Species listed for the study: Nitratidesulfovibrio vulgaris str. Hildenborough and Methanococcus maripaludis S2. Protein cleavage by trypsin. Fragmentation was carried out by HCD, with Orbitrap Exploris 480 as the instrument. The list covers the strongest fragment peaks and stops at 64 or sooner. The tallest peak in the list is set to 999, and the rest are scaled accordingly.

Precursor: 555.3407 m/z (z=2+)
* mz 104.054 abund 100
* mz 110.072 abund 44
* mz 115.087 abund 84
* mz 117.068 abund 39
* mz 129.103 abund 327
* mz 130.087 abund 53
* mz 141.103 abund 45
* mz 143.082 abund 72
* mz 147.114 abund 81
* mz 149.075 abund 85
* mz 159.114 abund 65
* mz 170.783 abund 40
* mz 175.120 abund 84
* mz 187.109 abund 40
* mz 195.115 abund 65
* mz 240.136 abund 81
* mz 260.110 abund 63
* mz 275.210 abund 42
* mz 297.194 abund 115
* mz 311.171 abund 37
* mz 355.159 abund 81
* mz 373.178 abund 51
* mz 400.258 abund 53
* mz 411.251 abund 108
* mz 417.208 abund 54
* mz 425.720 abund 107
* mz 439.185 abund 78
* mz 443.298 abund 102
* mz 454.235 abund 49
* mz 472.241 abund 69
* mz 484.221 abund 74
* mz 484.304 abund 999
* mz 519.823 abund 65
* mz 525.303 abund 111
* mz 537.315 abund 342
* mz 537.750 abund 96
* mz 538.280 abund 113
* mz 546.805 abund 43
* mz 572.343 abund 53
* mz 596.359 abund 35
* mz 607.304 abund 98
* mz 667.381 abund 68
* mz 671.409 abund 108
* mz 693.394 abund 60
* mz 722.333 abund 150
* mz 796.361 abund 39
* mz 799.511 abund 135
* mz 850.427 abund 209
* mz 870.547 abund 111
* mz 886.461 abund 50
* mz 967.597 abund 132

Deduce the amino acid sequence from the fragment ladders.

Taking the precursor at m/z 555.3407 with its charge of 2+, we get a neutral mass of 1108.667 Da.

Reading the y ions from the C-terminus, with water plus a proton (19.018) as the start:
y1 147.114: +128.096 = K
y2 275.210: +128.096 = K
y4 443.298: +168.088 = perhaps A + P (order unknown)
y5 572.343: +129.045 = E
y6 671.409: +99.066 = V
y7 799.511: +128.102 = K
y8 870.547: +71.036 = A
y9 967.597: +97.050 = P
What is left from the last y ion to MH+: 142.08 = perhaps A + A

b ladder (N-terminus first), start = proton (1.007):
b2 143.082: +142.075 = perhaps A + A
b3 240.136: +97.054 = P
b4 311.171: +71.035 = A
b 667.381: +356.210 = a stretch that the mass alone does not identify

Result: [gap 142.075]PAKVE[gap 168.088]KK, incomplete where a mass is shown.

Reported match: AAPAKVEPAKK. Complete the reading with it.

The gap of 142.075 is AA, calculated 142.074.
The gap of 168.088 is PA, calculated 168.090.
Calculated mass 1108.660 Da; observed 1108.667 Da.

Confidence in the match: confident
Assigned peaks: 147.114 y1, 275.210 y2, 443.298 y4, 572.343 y5, 671.409 y6, 799.511 y7, 400.258 y7^2, 870.547 y8, 967.597 y9, 484.304 y9^2, 519.823 y10^2, 143.082 b2, 240.136 b3, 311.171 b4, 667.381 b7, 129.103 y1-H2O, 130.087 y1-NH3, 115.087 a2, 297.194 int(PAK), 525.303 int(PAKVE)